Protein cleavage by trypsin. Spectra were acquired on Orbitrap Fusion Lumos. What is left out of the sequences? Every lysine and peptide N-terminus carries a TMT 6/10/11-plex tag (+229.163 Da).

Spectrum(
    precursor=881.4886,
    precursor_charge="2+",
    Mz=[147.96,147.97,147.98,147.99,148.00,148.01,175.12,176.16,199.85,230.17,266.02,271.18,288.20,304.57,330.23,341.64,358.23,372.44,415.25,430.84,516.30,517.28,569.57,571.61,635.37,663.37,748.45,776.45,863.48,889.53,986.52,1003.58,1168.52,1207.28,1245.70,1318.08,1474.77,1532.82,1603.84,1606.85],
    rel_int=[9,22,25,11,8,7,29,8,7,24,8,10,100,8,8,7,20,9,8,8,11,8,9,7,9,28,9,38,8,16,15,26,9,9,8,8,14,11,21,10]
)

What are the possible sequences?
QGTFLINLEGGDIR [99%]

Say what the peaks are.
  175.12 y_1
  230.17 cleaved tag
  271.18 y_2-NH3
  288.20 y_2
  330.23 a_1
  358.23 b_1
  415.25 b_2
  516.30 b_3
  517.28 y_5
  635.37 a_4
  663.37 b_4
  748.45 a_5
  776.45 b_5
  889.53 b_6
  986.52 y_9
  1003.58 b_7
  1245.70 b_9
  1474.77 b_12

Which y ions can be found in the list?
y1, y2, y5 and y9.